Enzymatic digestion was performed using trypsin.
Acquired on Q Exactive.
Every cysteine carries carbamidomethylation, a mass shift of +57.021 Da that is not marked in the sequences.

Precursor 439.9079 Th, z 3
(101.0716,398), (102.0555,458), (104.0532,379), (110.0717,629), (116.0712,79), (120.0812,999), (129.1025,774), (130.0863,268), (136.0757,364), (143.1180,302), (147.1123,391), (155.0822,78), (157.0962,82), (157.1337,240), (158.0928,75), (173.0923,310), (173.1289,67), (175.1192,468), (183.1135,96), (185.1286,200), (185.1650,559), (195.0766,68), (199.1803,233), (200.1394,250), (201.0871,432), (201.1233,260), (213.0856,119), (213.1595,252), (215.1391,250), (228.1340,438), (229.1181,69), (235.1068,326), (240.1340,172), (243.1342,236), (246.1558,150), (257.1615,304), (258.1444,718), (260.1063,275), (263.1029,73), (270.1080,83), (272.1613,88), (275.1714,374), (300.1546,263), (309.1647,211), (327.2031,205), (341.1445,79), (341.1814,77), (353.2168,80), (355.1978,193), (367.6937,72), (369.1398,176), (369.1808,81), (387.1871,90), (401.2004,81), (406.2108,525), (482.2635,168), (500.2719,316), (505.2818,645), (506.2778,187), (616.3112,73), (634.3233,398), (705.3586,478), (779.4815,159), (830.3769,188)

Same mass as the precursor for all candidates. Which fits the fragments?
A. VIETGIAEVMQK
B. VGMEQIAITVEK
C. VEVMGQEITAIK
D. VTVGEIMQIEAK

Selected: A, VIETGIAEVMQK.

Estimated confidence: very strong
Ions assigned:
101.0716  immonium Q
102.0555  immonium E
104.0532  immonium M
129.1025  y1-H2O
130.0863  y1-NH3
147.1123  y1
185.1650  a2
213.1595  b2
257.1615  y2-H2O
258.1444  y2-NH3
272.1613  internal TGI
275.1714  y2
300.1546  internal AEV
401.2004  internal IETG
406.2108  y3
482.2635  b5-H2O
500.2719  b5
505.2818  y4
616.3112  y5-H2O
634.3233  y5
705.3586  y6